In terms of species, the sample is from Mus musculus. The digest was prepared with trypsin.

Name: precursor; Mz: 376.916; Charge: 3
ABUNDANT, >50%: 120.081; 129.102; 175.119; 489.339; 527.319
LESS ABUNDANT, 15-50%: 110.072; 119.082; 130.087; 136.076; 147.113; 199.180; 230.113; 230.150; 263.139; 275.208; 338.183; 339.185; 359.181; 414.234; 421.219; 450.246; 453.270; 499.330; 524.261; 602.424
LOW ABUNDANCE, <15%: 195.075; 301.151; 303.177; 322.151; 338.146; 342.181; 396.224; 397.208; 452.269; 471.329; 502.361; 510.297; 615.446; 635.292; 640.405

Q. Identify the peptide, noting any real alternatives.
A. KGDLLILTKK
Probability: 99%

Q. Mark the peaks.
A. y1 at 147.113; y2 at 275.208; y4 at 489.339; y5 at 602.424; b3 at 301.151; b4 at 414.234; b5 at 527.319; b6 at 640.405; y1-H2O at 129.102; y1-NH3 at 130.087; y4-H2O at 471.329; b4-H2O at 396.224; b4-NH3 at 397.208; b5-NH3 at 510.297

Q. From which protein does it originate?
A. Unconventional myosin-VIIb (Myo7b, Q99MZ6), residues 1522 to 1531.

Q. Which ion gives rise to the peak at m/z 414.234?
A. The peak at m/z 414.234 belongs to b4, i.e. the first 4 residues (KGDL), charge 1+.

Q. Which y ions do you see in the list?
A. y1, y2, y4 and y5.

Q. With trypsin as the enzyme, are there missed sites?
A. The enzyme failed to cut after K1 and K9, giving a count of 2.